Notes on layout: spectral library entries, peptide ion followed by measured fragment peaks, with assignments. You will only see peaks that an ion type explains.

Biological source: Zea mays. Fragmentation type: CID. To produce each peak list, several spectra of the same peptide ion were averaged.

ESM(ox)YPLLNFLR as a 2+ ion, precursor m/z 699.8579
872.5227: 1.000 y7
1035.5837: 0.197 y8
346.1002: 0.188 b3-H2O
662.3882: 0.172 y5
549.3065: 0.151 y4
775.4708: 0.132 y6
364.1109: 0.129 b3
436.7647: 0.072 y7^2
509.1619: 0.069 b4-H2O
667.8481: 0.067 precursor-CH4SO^2
527.1727: 0.052 b4
855.4975: 0.047 y7-NH3
518.2954: 0.046 y8^2
499.1772: 0.045 a4
435.2649: 0.043 y3
606.2124: 0.036 b5-H2O
591.8117: 0.032 y9^2
719.2968: 0.031 b6-H2O
559.8123: 0.028 y9-CH4SO^2
Estimated probability: 0.99

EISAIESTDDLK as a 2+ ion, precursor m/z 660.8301
807.3597: 1.000 y7
678.3195: 0.529 y6
920.4485: 0.527 y8
1078.5132: 0.440 y10
991.4793: 0.245 y9
383.1863: 0.213 b4-H2O
215.1325: 0.168 a2
490.2419: 0.139 y4
496.2708: 0.130 b5-H2O
539.7648: 0.115 y10^2
789.3520: 0.115 y7-H2O
243.1310: 0.113 b2
375.2193: 0.092 y3
Estimated probability: 0.99

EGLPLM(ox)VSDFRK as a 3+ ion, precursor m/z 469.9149
554.8030: 1.000 y9^2
370.2028: 0.367 y9^3
751.4144: 0.259 y6
522.8011: 0.204 y9-CH4SO^2
652.3508: 0.195 y5
450.2812: 0.185 y3
506.2689: 0.162 y8^2
358.1834: 0.107 int PLM(ox)
898.4528: 0.099 y7
449.7293: 0.065 y7^2
834.4606: 0.038 y7-CH4SO
565.3091: 0.036 y4
659.3177: 0.035 int PLM(ox)VSD
Estimated probability: 0.99

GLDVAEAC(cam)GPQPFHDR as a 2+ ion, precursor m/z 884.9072
671.3143: 1.000 y5
953.4492: 0.904 y8
656.3126: 0.732 b7
1114.4816: 0.707 y9 isotope
1113.4769: 0.701 y9
286.1339: 0.568 b3
585.2759: 0.475 b6
456.2442: 0.397 b5
427.1984: 0.376 y3
896.4359: 0.318 y7
1096.4338: 0.318 y9-NH3
638.3047: 0.295 b7-H2O
692.7967: 0.290 y12^2
1185.5168: 0.275 y10 isotope
742.3338: 0.242 y13^2
1384.5905: 0.238 y12
873.3668: 0.237 b9
1313.5450: 0.236 y11
1184.5140: 0.230 y10
Estimated probability: 0.99